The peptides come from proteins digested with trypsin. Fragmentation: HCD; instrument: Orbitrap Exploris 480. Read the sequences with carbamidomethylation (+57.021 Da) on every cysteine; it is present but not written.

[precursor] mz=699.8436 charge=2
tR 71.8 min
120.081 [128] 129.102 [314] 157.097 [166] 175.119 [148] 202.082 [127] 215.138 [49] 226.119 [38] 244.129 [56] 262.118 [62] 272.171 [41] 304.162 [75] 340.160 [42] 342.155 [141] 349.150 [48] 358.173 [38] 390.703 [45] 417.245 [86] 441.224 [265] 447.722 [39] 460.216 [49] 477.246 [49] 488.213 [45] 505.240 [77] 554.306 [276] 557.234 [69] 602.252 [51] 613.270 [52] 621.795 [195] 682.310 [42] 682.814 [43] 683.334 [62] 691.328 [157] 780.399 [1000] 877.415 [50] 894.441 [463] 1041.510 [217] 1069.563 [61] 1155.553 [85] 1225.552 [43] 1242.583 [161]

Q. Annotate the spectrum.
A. 175.119: y1+ +R, 304.162: y2+ +E, 417.245: y3+ +L, 554.306: y4+ +H, 780.399: y6+ +PE, 390.703: y6++, 894.441: y7+ +N, 447.722: y7++, 1041.510: y8+ +F, 1155.553: y9+ +N, 1242.583: y10+ +S, 621.795: y10++, 157.097: b2+ +GV, 244.129: b3+ +S, 358.173: b4+ +N, 505.240: b5+ +F, 877.415: y7-NH3+, 1225.552: y10-NH3+, 226.119: b3-H2O+, 340.160: b4-H2O+, 488.213: b5-NH3+, 602.252: b6-NH3+, 129.102: a2+, 477.246: a5+, 691.328: p-NH3++, 202.082: internal SN, 262.118: internal NF, 349.150: internal SNF, 120.081: imm. F

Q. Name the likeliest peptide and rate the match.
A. GVSNFNPEHLER (firm, 99%)

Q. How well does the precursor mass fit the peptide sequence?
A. The mass error is +2.8 ppm, as the calculated m/z is 699.8417.

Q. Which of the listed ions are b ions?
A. b2, b3, b4 and b5.

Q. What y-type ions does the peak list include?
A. y1, y2, y3, y4, y6, y7, y8, y9 and y10.

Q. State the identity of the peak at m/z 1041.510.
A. At m/z 1041.510: y8+, corresponding to the last 8 residues (FNPEHLER), charge 1+.